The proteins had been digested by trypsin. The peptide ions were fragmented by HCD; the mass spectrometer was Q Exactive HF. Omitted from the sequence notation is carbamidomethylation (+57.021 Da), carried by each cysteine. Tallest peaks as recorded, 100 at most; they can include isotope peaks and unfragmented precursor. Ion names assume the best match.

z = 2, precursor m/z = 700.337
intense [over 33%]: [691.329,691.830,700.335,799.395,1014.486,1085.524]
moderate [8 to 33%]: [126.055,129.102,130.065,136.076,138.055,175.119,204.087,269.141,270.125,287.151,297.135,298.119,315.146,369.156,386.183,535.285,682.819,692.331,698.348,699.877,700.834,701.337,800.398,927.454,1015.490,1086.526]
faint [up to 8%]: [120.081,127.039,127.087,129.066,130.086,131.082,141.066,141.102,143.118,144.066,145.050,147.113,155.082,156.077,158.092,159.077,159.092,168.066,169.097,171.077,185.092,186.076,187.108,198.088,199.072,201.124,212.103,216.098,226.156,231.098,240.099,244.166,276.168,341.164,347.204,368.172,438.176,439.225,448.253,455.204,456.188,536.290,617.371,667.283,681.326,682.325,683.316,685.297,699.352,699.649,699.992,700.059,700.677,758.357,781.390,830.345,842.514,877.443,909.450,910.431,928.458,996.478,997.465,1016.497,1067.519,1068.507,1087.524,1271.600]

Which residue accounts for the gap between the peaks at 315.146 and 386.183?
A residue mass of 71.037, that of alanine (A), matches the observed gap of 71.037.

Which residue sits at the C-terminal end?
It is arginine (R).

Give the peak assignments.
175.12 [y1], 276.17 [y2], 347.20 [y3], 448.25 [y4], 535.29 [y5], 698.35 [y6], 799.40 [y7], 927.45 [y8], 1014.49 [y9], 1085.52 [y10], 1271.60 [y11], 315.15 [b2], 386.18 [b3], 158.09 [y1-NH3], 681.33 [y6-NH3], 341.16 [y6-NH3++], 781.39 [y7-H2O], 909.45 [y8-H2O], 910.43 [y8-NH3], 996.48 [y9-H2O], 997.47 [y9-NH3], 1067.52 [y10-H2O], 297.14 [b2-H2O], 298.12 [b2-NH3], 368.17 [b3-H2O], 369.16 [b3-NH3], 455.20 [b4-H2O], 456.19 [b4-NH3], 685.30 [b6-NH3], 287.15 [a2], 691.33 [precursor-H2O++], 700.34 [precursor++], 131.08 [internal AS-CO], 141.07 [internal AS-H2O], 159.08 [internal AS], 198.09 [internal SQ-H2O], 216.10 [internal SQ], 136.08 [immonium Y], 159.09 [immonium W], 536.29 [y5 M+1], 691.83 [precursor-H2O++ M+1], 692.33 [precursor-H2O++ M+2], 699.35 [y6 M+1], 700.83 [precursor++ M+1], 701.34 [precursor++ M+2], 800.40 [y7 M+1], 928.46 [y8 M+1], 1015.49 [y9 M+1], 1016.50 [y9 M+2], 1086.53 [y10 M+1], 1087.52 [y10 M+2]

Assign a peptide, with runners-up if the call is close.
1. QWASQTYSTATR - high, 99%

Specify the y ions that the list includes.
y1, y2, y3, y4, y5, y6, y7, y8, y9, y10 and y11.

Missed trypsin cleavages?
The peptide contains none.

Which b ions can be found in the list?
b2 and b3.

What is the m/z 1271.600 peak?
m/z 1271.600 = y11; the last 11 residues (WASQTYSTATR), charge 1+.